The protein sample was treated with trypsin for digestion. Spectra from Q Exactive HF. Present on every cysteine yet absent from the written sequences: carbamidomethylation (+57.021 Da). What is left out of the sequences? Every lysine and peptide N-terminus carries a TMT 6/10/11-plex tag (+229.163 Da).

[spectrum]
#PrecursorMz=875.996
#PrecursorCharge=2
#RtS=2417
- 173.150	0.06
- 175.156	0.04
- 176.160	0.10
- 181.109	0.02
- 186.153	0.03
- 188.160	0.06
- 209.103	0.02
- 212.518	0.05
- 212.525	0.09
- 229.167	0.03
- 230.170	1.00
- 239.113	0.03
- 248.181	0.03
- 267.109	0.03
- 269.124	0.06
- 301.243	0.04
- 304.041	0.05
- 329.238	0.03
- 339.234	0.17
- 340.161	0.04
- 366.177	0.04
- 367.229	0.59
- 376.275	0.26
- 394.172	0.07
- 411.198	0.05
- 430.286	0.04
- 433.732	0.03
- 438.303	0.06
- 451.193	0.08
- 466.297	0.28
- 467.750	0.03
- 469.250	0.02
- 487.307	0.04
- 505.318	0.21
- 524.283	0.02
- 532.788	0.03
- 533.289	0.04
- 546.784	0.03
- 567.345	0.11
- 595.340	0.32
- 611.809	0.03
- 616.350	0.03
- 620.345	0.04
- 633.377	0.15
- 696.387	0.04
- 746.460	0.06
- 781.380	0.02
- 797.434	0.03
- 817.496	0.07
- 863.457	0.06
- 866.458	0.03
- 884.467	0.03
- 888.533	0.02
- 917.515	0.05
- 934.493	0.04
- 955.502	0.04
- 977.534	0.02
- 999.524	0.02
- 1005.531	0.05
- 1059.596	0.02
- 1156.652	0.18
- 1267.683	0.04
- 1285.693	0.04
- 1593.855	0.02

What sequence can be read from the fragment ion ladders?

The precursor appears at m/z 875.996 with charge 2+; its neutral mass is 1749.977 Da.

Take water plus a proton (19.018) as the start and read the y series from the C-terminus:
y1 376.275: +357.257 = K(+229.16)
y2 505.318: +129.043 = E
y3 633.377: +128.059 = Q
y4 746.460: +113.083 = L/I
y5 817.496: +71.036 = A
y6 888.533: +71.037 = A
y8 1059.596: +171.063 = possibly G + N
y9 1156.652: +97.056 = P
y10 1285.693: +129.041 = E
End of the y ladder to MH+: 465.29 = possibly H + V, after taking off the terminal +229.16

b ladder (N-terminus first), start = proton (1.007):
b1 367.229: +366.222 = H with the terminal +229.16
b2 466.297: +99.068 = V
b3 595.340: +129.043 = E
b ion 863.457: +268.117 = possibly H + M
b ion 934.493: +71.036 = A
b ion 1005.531: +71.038 = A

Putting the steps together: HVEP<gap 171.063>AALQEK. This is not a full sequence. Mass does not tell L from I, so L stands for either.

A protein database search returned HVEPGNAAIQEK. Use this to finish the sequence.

- GN: calculated 171.064, observed 171.063
The whole peptide comes to 1749.978 Da, against 1749.977 measured.

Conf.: 99%
Annotation: 376.275 -> y1; 505.318 -> y2; 633.377 -> y3; 746.460 -> y4; 817.496 -> y5; 888.533 -> y6; 1059.596 -> y8; 1156.652 -> y9; 1285.693 -> y10; 367.229 -> b1; 466.297 -> b2; 595.340 -> b3; 863.457 -> b6; 934.493 -> b7; 467.750 -> b7^2; 1005.531 -> b8; 487.307 -> y2-H2O; 616.350 -> y3-NH3; 1267.683 -> y10-H2O; 339.234 -> a1; 438.303 -> a2; 567.345 -> a3; 977.534 -> a8; 269.124 -> int. PGN; 340.161 -> int. PGNA; 411.198 -> int. PGNAA; 524.283 -> int. PGNAAI; 230.170 -> tag ion